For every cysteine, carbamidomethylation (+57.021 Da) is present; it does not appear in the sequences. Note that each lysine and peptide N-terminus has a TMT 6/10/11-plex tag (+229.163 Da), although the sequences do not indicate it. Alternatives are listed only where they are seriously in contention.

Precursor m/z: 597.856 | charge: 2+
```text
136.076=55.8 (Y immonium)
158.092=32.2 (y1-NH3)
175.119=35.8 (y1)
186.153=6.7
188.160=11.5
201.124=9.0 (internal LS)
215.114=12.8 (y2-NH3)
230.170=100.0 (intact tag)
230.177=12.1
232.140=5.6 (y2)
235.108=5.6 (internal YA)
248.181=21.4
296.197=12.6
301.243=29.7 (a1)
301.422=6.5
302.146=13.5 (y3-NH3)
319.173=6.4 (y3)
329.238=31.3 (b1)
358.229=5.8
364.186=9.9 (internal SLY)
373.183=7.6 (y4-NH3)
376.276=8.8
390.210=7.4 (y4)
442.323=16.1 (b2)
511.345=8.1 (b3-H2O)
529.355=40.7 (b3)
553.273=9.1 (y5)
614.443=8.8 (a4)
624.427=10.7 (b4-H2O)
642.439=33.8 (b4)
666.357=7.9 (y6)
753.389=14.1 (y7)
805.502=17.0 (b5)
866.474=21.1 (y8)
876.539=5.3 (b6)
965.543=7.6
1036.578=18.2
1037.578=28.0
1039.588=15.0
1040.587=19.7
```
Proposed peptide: VLSLYASGR (almost certain)
Formula: C51[13C]4H92N13[15N]O15; Share of listed intensity explained: 76%; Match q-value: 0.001; Neutral mass: 1193.697 Da; Order not fixed by the main ion series: none

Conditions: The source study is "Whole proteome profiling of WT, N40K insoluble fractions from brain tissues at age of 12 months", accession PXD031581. Species: Mus musculus. Recorded for this sample: run type: fraction series; material: hippocampus; time: 12 months of age; extract: RIPA-insoluble fraction (8 M urea, 2% SDS); tmt mix: wild type and N40K transgenic; fraction: 33. Digest: trypsin. Run on Q Exactive HF, fragmented with HCD.